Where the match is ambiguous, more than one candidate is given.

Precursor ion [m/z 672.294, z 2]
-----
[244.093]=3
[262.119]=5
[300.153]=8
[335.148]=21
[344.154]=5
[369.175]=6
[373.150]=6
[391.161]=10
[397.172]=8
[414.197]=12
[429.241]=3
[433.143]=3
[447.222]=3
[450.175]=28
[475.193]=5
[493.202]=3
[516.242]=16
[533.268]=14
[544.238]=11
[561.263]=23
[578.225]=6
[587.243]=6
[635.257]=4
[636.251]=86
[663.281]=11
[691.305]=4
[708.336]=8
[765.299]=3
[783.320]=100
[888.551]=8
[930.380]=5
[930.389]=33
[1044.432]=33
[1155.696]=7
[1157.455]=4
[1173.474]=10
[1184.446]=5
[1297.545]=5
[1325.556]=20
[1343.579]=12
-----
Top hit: GLENFFWDC[Carbamidomethyl]R (99%)
Modified residues: carbamidomethylation on C9
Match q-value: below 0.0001
Protein's organism: Akkermansia muciniphila
Precursor neutral mass: 1342.573 Da
Ions assigned:
-----
[244.093]=3 = int. EN
[262.119]=5 = int. NF
[300.153]=8 = b3
[335.148]=21 = y2
[344.154]=5 = none
[369.175]=6 = none
[373.150]=6 = int. ENF-H2O
[391.161]=10 = int. ENF
[397.172]=8 = b4-NH3
[414.197]=12 = b4
[429.241]=3 = none
[433.143]=3 = none
[447.222]=3 = none
[450.175]=28 = y3
[475.193]=5 = none
[493.202]=3 = none
[516.242]=16 = none
[533.268]=14 = a5
[544.238]=11 = b5-NH3
[561.263]=23 = b5
[578.225]=6 = none
[587.243]=6 = y8^2+
[635.257]=4 = none
[636.251]=86 = y4
[663.281]=11 = parent-H2O^2+
[691.305]=4 = b6-NH3
[708.336]=8 = b6
[765.299]=3 = none
[783.320]=100 = y5
[888.551]=8 = none
[930.380]=5 = none
[930.389]=33 = y6
[1044.432]=33 = y7
[1155.696]=7 = none
[1157.455]=4 = none
[1173.474]=10 = y8
[1184.446]=5 = none
[1297.545]=5 = none
[1325.556]=20 = none
[1343.579]=12 = parent
-----

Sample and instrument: Organism(s): Akkermansia muciniphila ATCC BAA-835. The sample: strain: ATCC BAA-835; treatment: monoculture; medium: BHI base medium; material: cell pellet; time: 24 h. The sample was digested using trypsin. The mass spectrometer was timsTOF Pro.